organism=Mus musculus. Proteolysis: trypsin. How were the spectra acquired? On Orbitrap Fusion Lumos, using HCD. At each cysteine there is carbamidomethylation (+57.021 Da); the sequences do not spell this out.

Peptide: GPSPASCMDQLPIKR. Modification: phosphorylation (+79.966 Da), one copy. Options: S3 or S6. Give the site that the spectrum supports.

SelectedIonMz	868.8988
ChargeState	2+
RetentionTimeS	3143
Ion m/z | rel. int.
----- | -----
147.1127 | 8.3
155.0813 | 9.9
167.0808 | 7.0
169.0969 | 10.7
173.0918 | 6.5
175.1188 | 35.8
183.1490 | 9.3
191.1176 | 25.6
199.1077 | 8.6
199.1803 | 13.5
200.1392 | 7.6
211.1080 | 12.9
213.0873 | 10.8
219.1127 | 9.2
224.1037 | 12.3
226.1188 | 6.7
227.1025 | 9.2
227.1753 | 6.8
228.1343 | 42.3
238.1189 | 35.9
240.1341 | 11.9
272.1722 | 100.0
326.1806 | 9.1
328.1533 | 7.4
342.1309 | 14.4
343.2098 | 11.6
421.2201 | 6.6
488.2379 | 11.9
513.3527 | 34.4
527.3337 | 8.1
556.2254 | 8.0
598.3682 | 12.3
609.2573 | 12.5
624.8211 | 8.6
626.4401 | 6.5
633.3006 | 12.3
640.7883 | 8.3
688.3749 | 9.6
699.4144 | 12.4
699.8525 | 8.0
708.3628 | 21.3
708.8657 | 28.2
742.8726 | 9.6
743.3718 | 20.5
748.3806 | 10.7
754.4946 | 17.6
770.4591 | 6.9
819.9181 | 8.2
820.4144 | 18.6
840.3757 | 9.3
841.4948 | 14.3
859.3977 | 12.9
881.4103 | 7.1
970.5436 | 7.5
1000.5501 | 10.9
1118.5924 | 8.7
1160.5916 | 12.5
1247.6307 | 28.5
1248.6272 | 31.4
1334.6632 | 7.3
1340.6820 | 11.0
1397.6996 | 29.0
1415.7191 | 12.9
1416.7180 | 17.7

With the modification on S3 there is a fit to y12²⁺ at 708.3628, y10 at 1247.6307 and y12 at 1415.7191; with it on S6 there is not. With the modification at S3, the peptide reads GPS[Phospho]PASCMDQLPIKR.

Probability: 0.99
Peak assignments:
  155.0813 b2
  175.1188 y1
  224.1037 b3-H3PO4
  513.3527 y4
  626.4401 y5
  699.8525 y12-NH3²⁺
  708.3628 y12²⁺
  708.8657 y12²⁺ M+1
  742.8726 y13-H3PO4²⁺
  754.4946 y6
  819.9181 precursor-H3PO4²⁺
  840.3757 y14²⁺
  1000.5501 y8
  1160.5916 y9
  1247.6307 y10
  1248.6272 y10 M+1
  1397.6996 y12-H2O
  1415.7191 y12
  1416.7180 y12 M+1